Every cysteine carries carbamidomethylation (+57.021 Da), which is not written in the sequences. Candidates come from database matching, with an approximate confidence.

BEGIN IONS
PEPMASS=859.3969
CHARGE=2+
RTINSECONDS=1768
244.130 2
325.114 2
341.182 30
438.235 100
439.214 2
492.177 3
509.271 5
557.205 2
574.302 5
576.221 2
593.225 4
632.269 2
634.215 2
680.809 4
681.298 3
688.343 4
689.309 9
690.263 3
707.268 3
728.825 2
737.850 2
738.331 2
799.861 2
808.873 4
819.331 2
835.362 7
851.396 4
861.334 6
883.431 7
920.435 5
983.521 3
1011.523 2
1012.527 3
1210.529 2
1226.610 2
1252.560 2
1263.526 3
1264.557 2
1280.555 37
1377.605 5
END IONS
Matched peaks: {"244.130": "y3", "341.182": "y4", "438.235": "y5", "492.177": "b5", "509.271": "y6", "593.225": "b6", "632.269": "b12-NH3^2", "689.309": "b13^2", "707.268": "b7", "728.825": "b14-H2O^2", "835.362": "b8", "883.431": "y9", "1011.523": "y10", "1012.527": "y10 iso1", "1226.610": "y12", "1252.560": "a12", "1263.526": "b12-NH3", "1280.555": "b12", "1377.605": "b13"}
Peptide call: SGSEMTNKPNYAPPPGA (0.99)
Calculated mass: 1716.7777 Da
Precursor error: +0.9 ppm
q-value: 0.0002
Precursor neutral mass: 1716.779 Da
Peptide ends: one end was not made by the enzyme

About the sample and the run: The sample derives from Adineta vaga. The sample: material: whole animal soluble protein extract. For digestion, trypsin was used. Spectra were acquired on timsTOF Pro.